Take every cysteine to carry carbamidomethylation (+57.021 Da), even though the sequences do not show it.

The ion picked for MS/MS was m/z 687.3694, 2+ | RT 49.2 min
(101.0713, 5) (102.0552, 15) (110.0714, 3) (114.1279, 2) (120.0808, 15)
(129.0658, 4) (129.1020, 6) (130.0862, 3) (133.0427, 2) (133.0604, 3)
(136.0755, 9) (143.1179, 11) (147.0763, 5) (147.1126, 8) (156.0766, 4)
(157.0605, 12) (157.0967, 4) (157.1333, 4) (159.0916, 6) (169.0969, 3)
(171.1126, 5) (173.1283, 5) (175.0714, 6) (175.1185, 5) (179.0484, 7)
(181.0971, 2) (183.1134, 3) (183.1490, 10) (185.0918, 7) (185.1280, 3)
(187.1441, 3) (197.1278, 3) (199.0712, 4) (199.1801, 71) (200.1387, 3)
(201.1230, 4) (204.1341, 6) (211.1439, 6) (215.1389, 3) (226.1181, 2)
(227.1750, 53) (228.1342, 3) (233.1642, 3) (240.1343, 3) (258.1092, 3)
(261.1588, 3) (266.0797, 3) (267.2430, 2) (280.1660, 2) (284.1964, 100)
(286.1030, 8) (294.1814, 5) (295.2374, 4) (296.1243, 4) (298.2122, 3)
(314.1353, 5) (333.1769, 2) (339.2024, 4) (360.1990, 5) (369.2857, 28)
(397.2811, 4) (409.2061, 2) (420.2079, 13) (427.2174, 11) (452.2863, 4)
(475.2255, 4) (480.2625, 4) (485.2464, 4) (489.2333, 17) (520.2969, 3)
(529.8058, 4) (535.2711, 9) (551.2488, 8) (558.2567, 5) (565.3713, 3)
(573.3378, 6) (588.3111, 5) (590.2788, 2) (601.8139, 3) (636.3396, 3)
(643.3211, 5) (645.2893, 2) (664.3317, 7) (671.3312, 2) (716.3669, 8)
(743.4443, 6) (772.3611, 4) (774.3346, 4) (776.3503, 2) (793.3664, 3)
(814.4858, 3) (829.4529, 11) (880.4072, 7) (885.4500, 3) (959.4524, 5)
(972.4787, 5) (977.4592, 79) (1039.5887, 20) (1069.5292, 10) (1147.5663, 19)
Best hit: LLGLPSELMSEGK - high
PTMs: none | Chemical formula: C60H104N14O20S | Monoisotopic mass: 1372.7272 Da | Cleavages seen: 10 of 12 | Observed mass: 1372.724 Da
Fragment ions:
b3 284.1964
y9 977.4592
a2 199.1801
b2 227.1750
a4 369.2857
y11 1147.5663
y9++ 489.2333
imm(E) 102.0552
y4 420.2079
int. LPSE 427.2174
int. LG-CO 143.1179
int. LP-CO 183.1490
y5 551.2488
y1 147.1126
int. PS 185.0918
y6 664.3317
y8 880.4072
y2 204.1341
y1-H2O 129.1020
int. LP 211.1439
int. PSE 314.1353
y9-H2O 959.4524
int. LG 171.1126
int. PSELM 558.2567
b4 397.2811
int. PSE-H2O 296.1243
int. PS-CO 157.0967
y1-NH3 130.0862
y7-NH3 776.3503
y3 333.1769
int. PSELMS 645.2893

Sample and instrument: In terms of species, the sample is from Arabidopsis thaliana. The sample: material: anthers; time: flower stage 12-15; genotype: wild type; extract: anti-FLAG immunoprecipitation. Proteolytic enzyme: trypsin. Run on LTQ, fragmented with HCD.